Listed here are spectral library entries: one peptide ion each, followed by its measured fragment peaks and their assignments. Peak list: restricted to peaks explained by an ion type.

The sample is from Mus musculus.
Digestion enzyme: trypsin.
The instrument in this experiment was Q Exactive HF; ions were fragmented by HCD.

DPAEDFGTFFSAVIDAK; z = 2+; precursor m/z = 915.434
120.081(462) "F immonium"
129.103(249) "y1-H2O"
130.086(198) "y1-NH3"
141.102(229) "internal PA-CO"
147.112(282) "y1"
159.077(185) "internal GT"
169.097(252) "internal PA"
185.092(337) "a2"
213.087(627) "b2"
218.149(580) "y2"
266.113(217) "b3-H2O"
284.124(1000) "b3"
333.177(482) "y3"
413.167(625) "b4"
446.260(321) "y4"
528.191(343) "b5"
1155.594(309) "y11"
Certainty: 99%